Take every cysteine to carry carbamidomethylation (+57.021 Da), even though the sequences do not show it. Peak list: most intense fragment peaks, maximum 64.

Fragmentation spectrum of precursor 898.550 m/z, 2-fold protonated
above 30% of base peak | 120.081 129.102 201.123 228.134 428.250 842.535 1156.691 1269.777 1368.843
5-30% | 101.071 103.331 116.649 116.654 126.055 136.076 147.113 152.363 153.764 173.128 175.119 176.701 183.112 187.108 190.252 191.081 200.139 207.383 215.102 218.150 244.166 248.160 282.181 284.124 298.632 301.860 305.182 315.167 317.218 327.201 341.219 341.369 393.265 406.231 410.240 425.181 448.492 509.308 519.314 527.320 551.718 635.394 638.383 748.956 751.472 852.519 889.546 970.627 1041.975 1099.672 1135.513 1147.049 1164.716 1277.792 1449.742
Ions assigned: y1 = 147.113; y2 = 218.150; y3 = 305.182; y4 = 406.231; y5 = 519.314; y8 = 842.535; y9 = 970.627; y10 = 1099.672; y11 = 1156.691; y12 = 1269.777; y12++ = 635.394; y13 = 1368.843; y14++ = 748.956; b2 = 201.123; b4 = 428.250; b5 = 527.320; b12 = 1277.792; y1-H2O = 129.102; y2-H2O = 200.139; b2-H2O = 183.112; b3-H2O = 282.181; b4-H2O = 410.240; b5-H2O = 509.308; a2 = 173.128; parent-H2O++ = 889.546; int. SV = 187.108; int. VQ = 228.134; int. SVQ = 315.167; int. VQV = 327.201; int. QVL = 341.219; Q immonium = 101.071
First choice: LSVQVLGEKPLLLTSAK (prob. 0.99)
Modified residues: none
Molecular formula: C82H146N20O24
Monoisotopic mass: 1795.0819 Da
Cleavages seen: 13 of 16
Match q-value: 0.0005
Measured neutral mass: 1795.085 Da
Order taken from the database: L1-S2, P10-L12

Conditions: Sample: Stylophora pistillata. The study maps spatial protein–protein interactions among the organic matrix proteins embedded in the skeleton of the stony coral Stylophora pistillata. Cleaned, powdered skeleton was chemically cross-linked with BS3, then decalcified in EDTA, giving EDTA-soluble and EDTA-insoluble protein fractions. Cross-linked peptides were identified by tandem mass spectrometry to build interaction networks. Sample conditions: material: skeleton (cleaned skeletal powder); treatment: BS3 cross-linking; extract: EDTA-soluble skeletal organic matrix. Digestion: trypsin. Measurements were performed with Q Exactive HF as the instrument.